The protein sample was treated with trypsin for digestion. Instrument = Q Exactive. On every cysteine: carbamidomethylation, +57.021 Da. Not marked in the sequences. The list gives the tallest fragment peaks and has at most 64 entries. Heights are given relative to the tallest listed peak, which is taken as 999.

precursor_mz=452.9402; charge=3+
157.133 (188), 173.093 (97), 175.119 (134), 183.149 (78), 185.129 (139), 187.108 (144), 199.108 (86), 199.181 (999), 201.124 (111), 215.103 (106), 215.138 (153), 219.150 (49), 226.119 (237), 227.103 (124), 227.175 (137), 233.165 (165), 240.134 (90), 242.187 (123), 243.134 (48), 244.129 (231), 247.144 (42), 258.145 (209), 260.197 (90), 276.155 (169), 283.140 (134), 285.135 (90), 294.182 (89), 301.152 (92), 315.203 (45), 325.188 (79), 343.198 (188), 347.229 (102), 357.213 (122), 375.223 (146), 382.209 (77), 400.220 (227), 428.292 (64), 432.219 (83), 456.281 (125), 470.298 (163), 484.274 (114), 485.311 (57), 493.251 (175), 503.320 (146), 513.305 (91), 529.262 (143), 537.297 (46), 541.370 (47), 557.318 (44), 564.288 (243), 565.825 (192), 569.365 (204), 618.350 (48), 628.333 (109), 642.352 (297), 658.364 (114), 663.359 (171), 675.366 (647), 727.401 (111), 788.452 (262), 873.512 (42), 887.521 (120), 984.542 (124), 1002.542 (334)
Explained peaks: 276.155 y2, 375.223 y3, 503.320 y4, 618.350 y5, 675.366 y6, 788.452 y7, 887.521 y8, 1002.542 y9, 565.825 y10++, 227.175 b2, 470.298 b4, 569.365 b5, 258.145 y2-H2O, 357.213 y3-H2O, 485.311 y4-H2O, 984.542 y9-H2O, 199.181 a2, 541.370 a5, 187.108 int(DV-CO), 215.103 int(DV), 242.187 int(IK), 244.129 int(KD), 301.152 int(GDK), 343.198 int(KDV), 400.220 int(GDKV), 456.281 int(IKDV)
Putative IDs: {"LIKDVLGDKVEK": "near certain, 99%"}
Molecular formula: C61H109N15O19
Explained intensity: 56%
Bonds covered: 9 of 11